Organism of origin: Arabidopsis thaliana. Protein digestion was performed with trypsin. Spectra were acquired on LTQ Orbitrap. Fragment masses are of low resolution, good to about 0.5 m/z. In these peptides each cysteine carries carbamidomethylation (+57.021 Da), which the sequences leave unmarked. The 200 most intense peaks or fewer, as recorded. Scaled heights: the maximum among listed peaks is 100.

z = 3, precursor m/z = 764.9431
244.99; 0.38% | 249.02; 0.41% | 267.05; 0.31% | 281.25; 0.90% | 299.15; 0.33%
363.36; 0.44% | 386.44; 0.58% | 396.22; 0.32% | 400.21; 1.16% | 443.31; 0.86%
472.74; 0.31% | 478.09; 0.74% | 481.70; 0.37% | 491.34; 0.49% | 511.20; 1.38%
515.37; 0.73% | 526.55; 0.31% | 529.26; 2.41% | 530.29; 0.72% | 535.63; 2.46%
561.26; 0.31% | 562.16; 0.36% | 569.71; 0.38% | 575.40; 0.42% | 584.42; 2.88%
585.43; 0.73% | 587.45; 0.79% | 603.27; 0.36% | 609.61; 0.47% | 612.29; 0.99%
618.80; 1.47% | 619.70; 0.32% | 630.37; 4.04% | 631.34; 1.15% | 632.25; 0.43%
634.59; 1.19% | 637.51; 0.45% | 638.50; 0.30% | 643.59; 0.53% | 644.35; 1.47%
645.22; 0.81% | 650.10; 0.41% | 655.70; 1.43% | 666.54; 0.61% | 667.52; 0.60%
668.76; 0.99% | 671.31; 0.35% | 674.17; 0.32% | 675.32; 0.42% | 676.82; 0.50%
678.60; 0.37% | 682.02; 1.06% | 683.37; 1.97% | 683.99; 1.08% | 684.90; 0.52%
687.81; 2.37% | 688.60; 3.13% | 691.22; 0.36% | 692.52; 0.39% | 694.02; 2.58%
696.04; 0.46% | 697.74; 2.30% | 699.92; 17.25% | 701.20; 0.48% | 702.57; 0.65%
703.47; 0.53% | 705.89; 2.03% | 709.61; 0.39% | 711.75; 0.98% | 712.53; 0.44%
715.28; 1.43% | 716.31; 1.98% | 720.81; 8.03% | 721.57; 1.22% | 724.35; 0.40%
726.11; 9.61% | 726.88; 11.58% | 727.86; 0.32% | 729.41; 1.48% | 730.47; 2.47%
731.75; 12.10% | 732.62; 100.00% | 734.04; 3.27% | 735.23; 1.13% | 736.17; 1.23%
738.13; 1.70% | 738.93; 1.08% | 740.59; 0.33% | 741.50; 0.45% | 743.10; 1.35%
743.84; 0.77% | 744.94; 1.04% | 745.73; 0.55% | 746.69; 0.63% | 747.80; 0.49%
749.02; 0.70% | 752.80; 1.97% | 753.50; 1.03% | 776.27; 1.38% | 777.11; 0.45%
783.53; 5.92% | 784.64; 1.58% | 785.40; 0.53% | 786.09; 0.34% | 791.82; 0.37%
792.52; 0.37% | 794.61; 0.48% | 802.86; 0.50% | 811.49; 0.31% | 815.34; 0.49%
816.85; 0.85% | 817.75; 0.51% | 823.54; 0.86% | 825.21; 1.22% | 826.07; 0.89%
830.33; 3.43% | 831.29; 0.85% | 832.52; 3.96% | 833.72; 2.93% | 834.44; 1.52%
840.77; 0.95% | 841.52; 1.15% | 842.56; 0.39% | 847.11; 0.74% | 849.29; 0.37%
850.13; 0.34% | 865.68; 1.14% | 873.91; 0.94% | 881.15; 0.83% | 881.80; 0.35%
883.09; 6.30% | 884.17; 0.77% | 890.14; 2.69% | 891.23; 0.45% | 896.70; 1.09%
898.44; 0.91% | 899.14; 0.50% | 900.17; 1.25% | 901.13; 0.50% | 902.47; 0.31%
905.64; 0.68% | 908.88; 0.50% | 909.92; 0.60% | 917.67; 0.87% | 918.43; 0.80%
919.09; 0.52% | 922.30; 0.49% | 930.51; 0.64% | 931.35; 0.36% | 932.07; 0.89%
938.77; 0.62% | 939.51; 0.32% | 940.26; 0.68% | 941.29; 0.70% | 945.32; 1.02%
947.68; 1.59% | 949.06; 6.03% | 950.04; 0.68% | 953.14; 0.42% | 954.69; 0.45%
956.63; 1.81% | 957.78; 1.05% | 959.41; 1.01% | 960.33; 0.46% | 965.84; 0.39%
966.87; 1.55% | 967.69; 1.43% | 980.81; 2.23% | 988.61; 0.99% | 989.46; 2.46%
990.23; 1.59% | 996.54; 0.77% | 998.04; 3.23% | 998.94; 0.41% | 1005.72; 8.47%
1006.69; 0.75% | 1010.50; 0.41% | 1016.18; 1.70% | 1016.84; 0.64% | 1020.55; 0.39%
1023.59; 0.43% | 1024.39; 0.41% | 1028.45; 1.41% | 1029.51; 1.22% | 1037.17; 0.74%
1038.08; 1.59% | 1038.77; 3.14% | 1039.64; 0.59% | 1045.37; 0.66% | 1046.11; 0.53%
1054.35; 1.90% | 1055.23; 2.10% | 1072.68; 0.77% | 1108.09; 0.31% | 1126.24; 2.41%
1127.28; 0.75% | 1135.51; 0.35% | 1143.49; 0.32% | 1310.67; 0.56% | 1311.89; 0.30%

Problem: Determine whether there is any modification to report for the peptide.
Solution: Yes. On the peptide: phosphorylation on S9 and phosphorylation on S11.

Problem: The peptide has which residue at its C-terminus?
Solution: That is aspartate (D).

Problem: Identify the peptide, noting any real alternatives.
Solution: GKLSEDVRS[+79.9663]DS[+79.9663]EGEDEHED [almost certain]

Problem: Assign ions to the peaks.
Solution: 529.26 y4, 530.29 y4 M+1, 535.63 b10-H3PO4++, 584.42 b10++, 630.37 b6, 631.34 b6 M+1, 720.81 b18+++, 732.62 p-H3PO4+++, 734.04 y12-H3PO4++, 783.53 y13-H3PO4++, 830.33 y7, 831.29 y7 M+1, 832.52 y13++, 883.09 b15++, 890.14 y14++, 949.06 y16-H3PO4++, 998.04 y16++, 1005.72 y17-H3PO4++, 1126.24 y9, 1127.28 y9 M+1